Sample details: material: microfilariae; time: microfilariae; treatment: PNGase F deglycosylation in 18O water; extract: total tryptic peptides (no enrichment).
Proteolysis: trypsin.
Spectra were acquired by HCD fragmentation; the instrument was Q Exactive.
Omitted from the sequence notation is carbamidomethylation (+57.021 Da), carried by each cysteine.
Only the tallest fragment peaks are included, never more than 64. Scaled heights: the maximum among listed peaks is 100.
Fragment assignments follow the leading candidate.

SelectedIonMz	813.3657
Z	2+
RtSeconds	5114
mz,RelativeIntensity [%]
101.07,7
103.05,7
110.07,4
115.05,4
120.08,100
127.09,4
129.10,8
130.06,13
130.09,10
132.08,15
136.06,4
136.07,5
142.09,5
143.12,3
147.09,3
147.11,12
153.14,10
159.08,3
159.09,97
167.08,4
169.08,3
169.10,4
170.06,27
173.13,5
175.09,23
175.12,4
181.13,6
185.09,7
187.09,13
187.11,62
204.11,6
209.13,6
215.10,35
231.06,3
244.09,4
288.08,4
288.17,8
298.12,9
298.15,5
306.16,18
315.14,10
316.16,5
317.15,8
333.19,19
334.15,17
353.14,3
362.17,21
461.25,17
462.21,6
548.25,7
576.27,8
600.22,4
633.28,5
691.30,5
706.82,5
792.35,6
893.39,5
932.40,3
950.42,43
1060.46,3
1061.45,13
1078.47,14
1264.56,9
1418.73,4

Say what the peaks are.
147.11  y1
333.19  y2
461.25  y4
576.27  y5
691.30  y6
792.35  y7
893.39  y8
950.42  y9
1078.47  y10
1264.56  y11
215.10  b2
362.17  b3
548.25  b4
129.10  y1-H2O
130.09  y1-NH3
316.16  y2-NH3
932.40  y9-H2O
1060.46  y10-H2O
1061.45  y10-NH3
187.11  a2
159.08  internal GT
231.06  internal DD
244.09  internal DGA
288.08  internal DDG
306.16  internal FW-CO
315.14  internal WQ
334.15  internal FW
462.21  internal FWQ
101.07  immonium Q
120.08  immonium F
159.09  immonium W

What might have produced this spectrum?
DVFWQGTTDDGAWK
Conf.: 99%

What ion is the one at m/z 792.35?
m/z 792.35, ion y7, the last 7 residues (TDDGAWK), charge 1+.

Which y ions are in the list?
y1, y2, y4, y5, y6, y7, y8, y9, y10 and y11.

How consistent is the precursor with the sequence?
The calculated m/z equals 813.3652; accordingly, the error equals +0.7 ppm.